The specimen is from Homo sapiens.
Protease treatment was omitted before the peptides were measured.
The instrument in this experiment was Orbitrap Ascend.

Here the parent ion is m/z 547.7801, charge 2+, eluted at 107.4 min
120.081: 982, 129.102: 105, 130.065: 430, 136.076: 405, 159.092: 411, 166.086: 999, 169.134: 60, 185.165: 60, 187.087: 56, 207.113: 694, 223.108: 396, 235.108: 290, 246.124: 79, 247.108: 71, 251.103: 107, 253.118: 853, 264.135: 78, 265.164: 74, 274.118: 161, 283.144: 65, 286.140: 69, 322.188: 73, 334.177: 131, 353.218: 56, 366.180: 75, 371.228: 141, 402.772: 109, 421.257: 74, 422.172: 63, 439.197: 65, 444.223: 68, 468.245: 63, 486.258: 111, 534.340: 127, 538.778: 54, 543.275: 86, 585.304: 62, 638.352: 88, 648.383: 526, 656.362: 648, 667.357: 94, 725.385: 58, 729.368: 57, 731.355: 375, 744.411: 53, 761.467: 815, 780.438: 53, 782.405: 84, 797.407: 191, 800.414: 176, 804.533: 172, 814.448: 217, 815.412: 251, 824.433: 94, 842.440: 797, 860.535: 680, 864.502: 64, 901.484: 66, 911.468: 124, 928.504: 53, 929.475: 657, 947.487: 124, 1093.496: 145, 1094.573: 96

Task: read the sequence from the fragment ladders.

The neutral mass is 1093.546 Da for the 2+ precursor at m/z 547.7801.

Start at 19.018 (water plus a proton) and follow the y series from the C-terminus:
y1 166.086: +147.068 = F
y2 253.118: +87.032 = S
y3 439.197: +186.079 = W
MH+ - last y ion: 655.36 = a stretch that the mass alone does not identify

From the N-terminus, the b series, with one proton (1.007) as its origin:
b? 371.228: +370.221 = a stretch that the mass alone does not identify
b? 486.258: +115.030 = D
b? 543.275: +57.017 = G
b? 656.362: +113.087 = L/I
b? 842.440: +186.078 = W
b? 929.475: +87.035 = S
Remaining mass between the last b ion and MH+ - H2O: 147.07 = F

The steps fix <370.221>DGLWSF, where a mass stands for residues that they leave open. L = Leu or Ile.

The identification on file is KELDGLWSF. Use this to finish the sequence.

KEL accounts for the 370.221 gap (calc. 370.222).
The peptide's calculated mass is 1093.544 Da.

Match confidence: near certain
Annotation: 166.086 = y1, 253.118 = y2, 439.197 = y3, 371.228 = b3, 486.258 = b4, 543.275 = b5, 656.362 = b6, 842.440 = b7, 929.475 = b8, 235.108 = y2-18, 353.218 = b3-18, 468.245 = b4-18, 638.352 = b6-18, 824.433 = b7-18, 911.468 = b8-18, 814.448 = a7, 901.484 = a8, 538.778 = precursor-18^2+, 246.124 = internal WS-28, 274.118 = internal WS, 286.140 = internal LDG, 444.223 = internal GLWS, 120.081 = imm. F, 159.092 = imm. W
Likely co-fragmented peptide: AYVLNIVRF (2+), giving 322.188 = y2, 334.177 = b3, 421.257 = y3, 534.340 = y4, 648.383 = y5, 761.467 = y6, 860.535 = y7